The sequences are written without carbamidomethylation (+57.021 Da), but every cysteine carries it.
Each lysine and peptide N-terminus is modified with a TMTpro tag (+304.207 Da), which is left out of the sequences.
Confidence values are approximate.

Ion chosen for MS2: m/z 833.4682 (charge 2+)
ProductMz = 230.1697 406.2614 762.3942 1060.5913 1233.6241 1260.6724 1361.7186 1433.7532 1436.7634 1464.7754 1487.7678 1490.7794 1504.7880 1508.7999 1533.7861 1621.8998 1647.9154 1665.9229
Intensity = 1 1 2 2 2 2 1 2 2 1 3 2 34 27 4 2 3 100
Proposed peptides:
- TAESSAVAATK + a sodium ion in place of a proton (+21.982 Da) (site open)	35%
Ion assignments: b_1 at 406.2614; y_10 at 1260.6724; parent at 1665.9229

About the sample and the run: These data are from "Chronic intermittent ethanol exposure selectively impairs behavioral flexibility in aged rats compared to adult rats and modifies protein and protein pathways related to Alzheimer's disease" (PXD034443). Sample source (organism): Rattus norvegicus. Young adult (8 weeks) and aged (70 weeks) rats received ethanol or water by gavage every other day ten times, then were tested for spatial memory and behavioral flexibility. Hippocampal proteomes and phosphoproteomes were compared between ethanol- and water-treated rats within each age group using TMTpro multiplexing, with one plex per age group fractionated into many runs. Experimental condition: material: hippocampus; time: aged (70 weeks old at start); tmt mix: ethanol gavage and water gavage rats; fraction: 23. The digest was prepared with trypsin. Source instrument: Q Exactive HF.